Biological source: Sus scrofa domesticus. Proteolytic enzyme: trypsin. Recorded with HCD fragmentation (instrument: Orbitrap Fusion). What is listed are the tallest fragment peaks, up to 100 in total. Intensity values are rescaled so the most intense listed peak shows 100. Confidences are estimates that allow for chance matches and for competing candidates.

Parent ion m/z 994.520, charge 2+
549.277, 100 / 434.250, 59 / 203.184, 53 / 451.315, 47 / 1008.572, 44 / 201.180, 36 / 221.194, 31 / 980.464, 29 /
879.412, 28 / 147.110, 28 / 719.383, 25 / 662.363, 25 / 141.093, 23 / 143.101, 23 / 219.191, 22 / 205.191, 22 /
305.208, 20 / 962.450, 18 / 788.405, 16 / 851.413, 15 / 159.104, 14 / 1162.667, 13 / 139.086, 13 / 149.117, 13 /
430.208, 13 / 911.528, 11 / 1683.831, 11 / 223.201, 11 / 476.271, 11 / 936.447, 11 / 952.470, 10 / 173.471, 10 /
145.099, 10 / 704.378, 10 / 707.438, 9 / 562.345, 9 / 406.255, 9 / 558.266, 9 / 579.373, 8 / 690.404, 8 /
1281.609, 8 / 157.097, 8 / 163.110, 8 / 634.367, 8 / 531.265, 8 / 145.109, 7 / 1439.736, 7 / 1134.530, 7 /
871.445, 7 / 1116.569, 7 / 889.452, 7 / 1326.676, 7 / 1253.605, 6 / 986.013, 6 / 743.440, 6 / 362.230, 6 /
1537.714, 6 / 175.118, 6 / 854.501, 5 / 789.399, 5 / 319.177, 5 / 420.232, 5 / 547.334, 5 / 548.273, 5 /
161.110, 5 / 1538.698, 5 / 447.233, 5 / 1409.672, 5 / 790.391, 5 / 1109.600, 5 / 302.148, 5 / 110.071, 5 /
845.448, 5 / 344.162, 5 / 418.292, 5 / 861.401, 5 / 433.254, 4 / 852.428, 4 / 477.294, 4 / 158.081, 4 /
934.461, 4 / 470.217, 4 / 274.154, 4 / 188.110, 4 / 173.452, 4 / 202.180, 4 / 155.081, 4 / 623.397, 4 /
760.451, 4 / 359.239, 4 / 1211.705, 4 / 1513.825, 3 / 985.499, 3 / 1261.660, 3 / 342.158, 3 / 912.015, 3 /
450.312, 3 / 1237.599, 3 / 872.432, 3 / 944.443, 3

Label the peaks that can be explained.
549.277: b2, 434.250: b1, 451.315: y1, 1008.572: y6, 980.464: b6, 879.412: b5, 719.383: b4, 662.363: b3, 962.450: b6-H2O, 851.413: a5, 430.208: internal PGFQ, 911.528: y5, 952.470: a6, 707.438: y3, 562.345: y2-NH3, 406.255: a1, 558.266: internal PGFQQ, 579.373: y2, 690.404: y3-NH3, 1281.609: b9, 634.367: a3, 531.265: b2-H2O, 1439.736: y10, 1134.530: b8, 1326.676: y9, 1253.605: a9, 986.013: prec-NH3++, 1537.714: b11, 854.501: y4, 1409.672: b10, 1109.600: y7, 302.148: internal PGF, 861.401: b5-H2O, 155.081: internal PG, 985.499: prec-H2O++

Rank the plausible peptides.
[+304.2054]-EDLGC[+57.0215]TPGFQQK[+304.2054] (near certain)

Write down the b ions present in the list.
b1, b2, b3, b4, b5, b6, b8, b9, b10 and b11.